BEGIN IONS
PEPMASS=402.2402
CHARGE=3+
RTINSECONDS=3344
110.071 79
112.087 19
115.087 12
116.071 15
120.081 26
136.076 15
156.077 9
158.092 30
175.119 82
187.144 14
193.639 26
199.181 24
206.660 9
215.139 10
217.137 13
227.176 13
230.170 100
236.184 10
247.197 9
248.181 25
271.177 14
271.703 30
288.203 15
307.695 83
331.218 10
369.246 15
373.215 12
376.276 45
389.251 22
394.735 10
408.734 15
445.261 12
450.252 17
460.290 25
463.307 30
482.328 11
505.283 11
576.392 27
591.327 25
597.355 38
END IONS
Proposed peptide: (tmt)-RLN(deam)MATLR (confident, 98%)
Mods: a TMT 6/10/11-plex tag on the N-terminus and deamidation on N3 | Elemental formula: C48[13C]4H94N15[15N]O14S | Theoretical neutral mass: 1203.6961 Da | Precursor error: +2.2 ppm | Explained intensity: 55% | Bonds covered: 6 of 7 | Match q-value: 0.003 | Organism: Homo sapiens | Precursor neutral mass: 1203.699 Da | Order taken from the database: L2-N3
Ions assigned:
112.087	imm(R-NH3)
158.092	y1-NH3
175.119	y1
187.144	int(TL-CO)
193.639	b1++
215.139	int(TL)
230.170	intact tag
271.177	y2-NH3
288.203	y2
307.695	b3++
373.215	b4++
389.251	y3
408.734	b5++
450.252	b6-H2O++
460.290	y4
482.328	b2-NH3
591.327	y5
597.355	b3-NH3

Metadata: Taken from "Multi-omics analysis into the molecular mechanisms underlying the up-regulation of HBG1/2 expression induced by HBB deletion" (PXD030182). The biological source of the sample is Homo sapiens. Sample details: strain: HUDEP2; material: cells; mixed conditions: wild type and HBB knockout. The proteins were cleaved with trypsin. Precursors were fragmented using HCD; instrument: LTQ Orbitrap.